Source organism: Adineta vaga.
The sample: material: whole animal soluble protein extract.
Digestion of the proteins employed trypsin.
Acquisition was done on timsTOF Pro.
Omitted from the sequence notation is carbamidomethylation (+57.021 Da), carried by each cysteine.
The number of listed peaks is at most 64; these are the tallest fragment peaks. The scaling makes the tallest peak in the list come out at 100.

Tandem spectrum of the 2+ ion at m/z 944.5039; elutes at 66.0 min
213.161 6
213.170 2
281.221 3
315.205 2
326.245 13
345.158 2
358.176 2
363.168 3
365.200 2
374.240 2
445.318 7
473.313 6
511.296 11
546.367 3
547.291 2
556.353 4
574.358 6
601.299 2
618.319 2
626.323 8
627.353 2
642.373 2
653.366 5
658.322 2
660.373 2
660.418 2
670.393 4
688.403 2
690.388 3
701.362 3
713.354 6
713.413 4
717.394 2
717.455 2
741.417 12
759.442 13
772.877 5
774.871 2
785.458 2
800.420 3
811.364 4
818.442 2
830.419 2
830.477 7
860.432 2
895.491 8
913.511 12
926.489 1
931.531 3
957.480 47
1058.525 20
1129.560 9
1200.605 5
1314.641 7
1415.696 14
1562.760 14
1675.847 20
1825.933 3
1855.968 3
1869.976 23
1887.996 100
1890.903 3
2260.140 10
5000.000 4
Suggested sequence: VLLFTNAATPFNDHSLK
P(correct): 0.99
PTMs: none | Elemental formula: C87H134N22O25 | Calculated monoisotopic mass: 1886.9890 Da | Backbone bonds with an ion: 10 of 16 | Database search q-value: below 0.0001 | Observed mass: 1886.993 Da | Residues the ladder does not order: V1-L2, N12-K17
Identified fragments:
213.161 6 b2+
213.170 2 ?
281.221 3 ?
315.205 2 ?
326.245 13 b3+
345.158 2 internal FTN-H2O
358.176 2 ?
363.168 3 internal FTN
365.200 2 ?
374.240 2 ?
445.318 7 a4+
473.313 6 b4+
511.296 11 ?
546.367 3 a5+
547.291 2 ?
556.353 4 b5-H2O+
574.358 6 b5+
601.299 2 ?
618.319 2 ?
626.323 8 ?
627.353 2 ?
642.373 2 ?
653.366 5 ?
658.322 2 ?
660.373 2 ?
660.418 2 ?
670.393 4 b6-H2O+
688.403 2 b6+
690.388 3 ?
701.362 3 ?
713.354 6 y6+
713.413 4 ?
717.394 2 ?
717.455 2 ?
741.417 12 ?
759.442 13 b7+
772.877 5 y14-H2O++
774.871 2 ?
785.458 2 ?
800.420 3 ?
811.364 4 ?
818.442 2 ?
830.419 2 ?
830.477 7 b8+
860.432 2 y7+
895.491 8 ?
913.511 12 b9-H2O+
926.489 1 ?
931.531 3 b9+
957.480 47 y8+
1058.525 20 y9+
1129.560 9 y10+
1200.605 5 y11+
1314.641 7 y12+
1415.696 14 y13+
1562.760 14 y14+
1675.847 20 y15+
1825.933 3 ?
1855.968 3 ?
1869.976 23 ?
1887.996 100 p+
1890.903 3 ?
2260.140 10 ?
5000.000 4 ?